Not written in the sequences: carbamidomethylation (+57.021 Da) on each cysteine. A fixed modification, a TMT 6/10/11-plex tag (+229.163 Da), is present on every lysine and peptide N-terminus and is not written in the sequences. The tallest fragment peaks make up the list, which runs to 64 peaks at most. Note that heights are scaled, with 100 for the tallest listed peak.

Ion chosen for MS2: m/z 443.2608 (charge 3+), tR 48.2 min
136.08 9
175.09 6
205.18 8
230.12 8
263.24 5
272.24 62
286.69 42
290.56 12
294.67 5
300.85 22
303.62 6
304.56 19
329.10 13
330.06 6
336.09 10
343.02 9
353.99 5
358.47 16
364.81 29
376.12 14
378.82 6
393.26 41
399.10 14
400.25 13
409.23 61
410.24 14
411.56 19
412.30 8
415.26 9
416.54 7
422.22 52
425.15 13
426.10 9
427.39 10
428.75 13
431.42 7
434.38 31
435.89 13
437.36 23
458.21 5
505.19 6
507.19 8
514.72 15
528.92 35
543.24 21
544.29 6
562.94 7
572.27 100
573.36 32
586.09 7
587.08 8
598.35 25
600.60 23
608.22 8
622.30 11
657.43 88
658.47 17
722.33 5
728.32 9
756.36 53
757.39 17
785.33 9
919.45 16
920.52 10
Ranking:
1. LTVGGVYHPR: 99%
Formula: C58[13C]4H99N16[15N]O15
Calculated monoisotopic mass: 1326.7611 Da
Precursor error: -0.4 ppm
Backbone bonds with an ion: 7 of 9
Species: Mus musculus
Neutral mass: 1326.761 Da
Order not shown by the fragments: L1-V3
Ion assignments:
175.09,y1+
272.24,y2+
409.23,y3+
205.18,y3++
572.27,y4+
286.69,y4++
336.09,y5++
728.32,y6+
364.81,y6++
785.33,y7+
393.26,y7++
543.24,b3+
657.43,b5+
756.36,b6+
378.82,b6++
919.45,b7+
528.92,b8++
437.36,precursor-H2O+++
136.08,imm Y
410.24,y3+ isotope
544.29,b3+ isotope
573.36,y4+ isotope
658.47,b5+ isotope
757.39,b6+ isotope
920.52,b7+ isotope

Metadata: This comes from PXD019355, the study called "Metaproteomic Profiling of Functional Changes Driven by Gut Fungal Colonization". Biological source: Mus musculus. Recorded for this sample: material: jejunal tissue. The sample was digested using trypsin. Mass spectrometer: Orbitrap Fusion Lumos. Fragmentation method: CID. Low-resolution MS/MS; allow 0.5 m/z on fragment masses.